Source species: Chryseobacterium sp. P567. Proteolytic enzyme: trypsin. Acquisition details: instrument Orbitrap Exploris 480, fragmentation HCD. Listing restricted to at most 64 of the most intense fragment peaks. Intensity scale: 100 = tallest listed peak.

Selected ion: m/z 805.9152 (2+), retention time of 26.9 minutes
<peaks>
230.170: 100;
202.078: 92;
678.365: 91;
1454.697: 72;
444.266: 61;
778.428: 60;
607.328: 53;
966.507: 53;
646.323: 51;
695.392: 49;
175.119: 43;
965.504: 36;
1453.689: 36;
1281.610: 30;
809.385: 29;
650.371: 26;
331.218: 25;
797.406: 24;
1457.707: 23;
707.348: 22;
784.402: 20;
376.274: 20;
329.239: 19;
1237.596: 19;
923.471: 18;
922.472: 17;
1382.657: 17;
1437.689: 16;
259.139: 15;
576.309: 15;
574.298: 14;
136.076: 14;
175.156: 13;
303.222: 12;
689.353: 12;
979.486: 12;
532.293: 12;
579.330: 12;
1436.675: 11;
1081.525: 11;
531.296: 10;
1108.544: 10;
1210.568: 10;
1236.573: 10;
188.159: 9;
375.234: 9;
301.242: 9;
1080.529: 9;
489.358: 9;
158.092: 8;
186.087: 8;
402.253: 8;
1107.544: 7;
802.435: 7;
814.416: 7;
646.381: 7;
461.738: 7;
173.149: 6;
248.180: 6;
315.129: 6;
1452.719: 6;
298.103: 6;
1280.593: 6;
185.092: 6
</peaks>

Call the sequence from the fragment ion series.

Neutral precursor mass: 1609.816 Da, from m/z 805.9152 at charge 2+.

y ladder, starting at 19.018 for water plus a proton, read from the C-terminus:
y1 175.119: +156.101 = R
y3 375.234: +200.115 = a gap consistent with L/I + S, or T + V
y(n) 689.353: +314.119 = a gap consistent with Q + W
y(n) 802.435: +113.082 = L/I
y(n) 965.504: +163.069 = Y
y(n) 1080.529: +115.025 = D
y(n) 1280.593: +200.064 = a gap consistent with A + E
The gap from the last y ion to the whole peptide (MH+) is 330.23, which corresponds to T with the terminal +229.16

The b series is read from the N-terminus and starts from a proton (1.007):
b1 331.218: +330.211 = T with the terminal +229.16
b2 402.253: +71.035 = A
b3 531.296: +129.043 = E
b4 646.323: +115.027 = D
b5 809.385: +163.062 = Y
b6 922.472: +113.087 = L/I
b7 979.486: +57.014 = G
b8 1107.544: +128.058 = Q
b9 1236.573: +129.029 = E
Difference between MH+ less water and the last b ion: 356.24 = a gap, not read here

That gives (+229.16)-TAEDYLGQE(200.115 Da)R; these steps do not settle the rest. Read L as L or I.

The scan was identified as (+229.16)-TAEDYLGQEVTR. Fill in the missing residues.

200.115 = VT (calculated 200.116)
The whole peptide comes to 1609.815 Da, against 1609.816 measured.

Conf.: 0.99
Peak labels:
175.12	y(1)
375.23	y(3)
689.35	y(6)
802.44	y(7)
965.50	y(8)
1080.53	y(9)
1280.59	y(11)
331.22	b(1)
402.25	b(2)
531.30	b(3)
646.32	b(4)
809.39	b(5)
922.47	b(6)
979.49	b(7)
1107.54	b(8)
1236.57	b(9)
158.09	y(1)-NH3
259.14	y(2)-NH3
303.22	a(1)
797.41	p-NH3^2
315.13	GQE internal
136.08	immonium Y
230.17	whole tag
923.47	b(6)+i
1081.53	y(9)+i